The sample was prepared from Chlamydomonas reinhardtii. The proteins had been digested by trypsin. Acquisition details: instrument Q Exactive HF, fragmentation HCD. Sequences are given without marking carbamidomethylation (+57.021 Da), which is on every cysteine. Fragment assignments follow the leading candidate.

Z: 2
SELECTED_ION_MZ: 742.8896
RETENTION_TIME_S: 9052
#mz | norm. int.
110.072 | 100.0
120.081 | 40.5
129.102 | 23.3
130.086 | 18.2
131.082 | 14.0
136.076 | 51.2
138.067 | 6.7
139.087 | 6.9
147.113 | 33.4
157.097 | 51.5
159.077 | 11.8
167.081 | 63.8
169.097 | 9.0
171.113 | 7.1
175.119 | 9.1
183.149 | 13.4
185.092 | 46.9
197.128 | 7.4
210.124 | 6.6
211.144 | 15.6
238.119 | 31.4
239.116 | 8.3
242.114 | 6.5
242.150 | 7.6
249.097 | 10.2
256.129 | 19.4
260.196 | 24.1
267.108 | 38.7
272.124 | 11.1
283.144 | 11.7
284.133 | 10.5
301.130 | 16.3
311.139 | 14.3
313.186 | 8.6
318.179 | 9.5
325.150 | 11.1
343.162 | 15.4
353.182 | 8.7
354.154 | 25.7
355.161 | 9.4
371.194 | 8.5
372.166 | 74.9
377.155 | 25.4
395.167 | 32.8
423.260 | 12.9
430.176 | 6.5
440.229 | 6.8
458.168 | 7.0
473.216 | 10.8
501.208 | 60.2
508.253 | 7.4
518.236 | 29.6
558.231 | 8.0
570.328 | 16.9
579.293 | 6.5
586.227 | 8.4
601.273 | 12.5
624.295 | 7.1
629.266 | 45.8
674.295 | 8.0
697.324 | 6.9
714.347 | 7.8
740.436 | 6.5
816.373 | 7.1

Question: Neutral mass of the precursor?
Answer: From (m/z − 1.00728) × 2 we get 1483.765 Da.

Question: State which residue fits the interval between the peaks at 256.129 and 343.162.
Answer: The gap comes to 87.033. The residue that fits is serine (S), residue mass 87.032.

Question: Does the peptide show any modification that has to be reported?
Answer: None to report.

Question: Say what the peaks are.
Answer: immonium F (120.081) | y(1)-H2O (129.102) | y(1)-NH3 (130.086) | immonium Y (136.076) | y(1) (147.113) | a(2) (157.097) | b(2)-H2O (167.081) | b(2) (185.092) | b(3)-H2O (238.119) | int AAV (242.150) | b(3) (256.129) | y(2) (260.196) | int EAA (272.124) | int AVF (318.179) | b(4)-H2O (325.150) | b(4) (343.162) | int EAAV (371.194) | y(3) (423.260) | y(4) (570.328) | b(7) (674.295) | y(6) (740.436) | b(9) (816.373)

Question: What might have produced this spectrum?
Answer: PSASTTEAAVFYLK
Confidence: 99%

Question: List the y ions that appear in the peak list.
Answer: y1, y2, y3, y4 and y6.

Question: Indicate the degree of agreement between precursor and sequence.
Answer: The m/z calculates to 742.8852, so the error is +5.9 ppm.

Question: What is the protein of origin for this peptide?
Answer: 14-3-3-like protein (erb14, Q7X7A7), residues 115 to 128.